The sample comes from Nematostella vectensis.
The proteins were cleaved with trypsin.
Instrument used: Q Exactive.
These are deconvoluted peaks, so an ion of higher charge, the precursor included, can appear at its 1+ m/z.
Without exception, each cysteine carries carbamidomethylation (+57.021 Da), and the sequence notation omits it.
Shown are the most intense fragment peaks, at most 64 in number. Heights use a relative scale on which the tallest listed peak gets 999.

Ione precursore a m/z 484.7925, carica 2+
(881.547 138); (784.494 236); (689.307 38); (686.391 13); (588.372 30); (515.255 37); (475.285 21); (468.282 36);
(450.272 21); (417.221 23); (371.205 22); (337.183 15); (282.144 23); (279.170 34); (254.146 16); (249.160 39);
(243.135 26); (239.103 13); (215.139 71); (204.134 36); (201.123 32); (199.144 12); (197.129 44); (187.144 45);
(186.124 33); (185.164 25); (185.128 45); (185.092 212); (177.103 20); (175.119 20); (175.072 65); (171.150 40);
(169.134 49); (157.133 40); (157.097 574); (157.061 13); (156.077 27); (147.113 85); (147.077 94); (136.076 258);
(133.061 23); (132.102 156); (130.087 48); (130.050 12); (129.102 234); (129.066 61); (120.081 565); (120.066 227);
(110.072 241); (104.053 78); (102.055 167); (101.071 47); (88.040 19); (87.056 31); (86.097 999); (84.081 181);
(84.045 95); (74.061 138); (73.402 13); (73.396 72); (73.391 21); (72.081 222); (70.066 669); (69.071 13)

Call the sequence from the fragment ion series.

The precursor sits at m/z 484.7925 with charge 2+, so the neutral mass is 967.570 Da.

Series: y; read from: C-terminus; start: water plus a proton (19.018):
y1 147.113: +128.095 = K
y2 204.134: +57.021 = G
y 475.285: +271.151 = an unassigned stretch
y 588.372: +113.087 = L/I
y 784.494: +196.122 = possibly P + V
y 881.547: +97.053 = P
Mass difference, last y ion to MH+: 87.03 = S

Series: b; read from: N-terminus; start: a proton (1.007):
b2 185.092: +184.085 = possibly P + S
b3 282.144: +97.052 = P

Across the two ladders, b 282.144 to the complement of y 588.372: 99.07 = V

Result: SPPVL[271.151]GK, incomplete where a mass is shown. L is written for L/I.

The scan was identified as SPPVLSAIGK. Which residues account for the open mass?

SAI weighs 271.153, for the gap of 271.151.
Whole peptide: calculated 967.570 Da, measured 967.570.

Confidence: high
Peaks accounted for: y(1) at 147.113; y(2) at 204.134; y(5) at 475.285; y(6) at 588.372; y(8) at 784.494; y(9) at 881.547; b(2) at 185.092; b(3) at 282.144; y(1)-H2O at 129.102; y(1)-NH3 at 130.087; y(2)-H2O at 186.124; a(2) at 157.097; a(3) at 254.146; int. AI-CO at 157.133; int. PV-CO at 169.134; int. AI at 185.128; int. PV at 197.129; int. LS at 201.123; int. PVLSA at 468.282; immonium P at 70.066; immonium V at 72.081; immonium K-NH3 at 84.081; immonium L/I at 86.097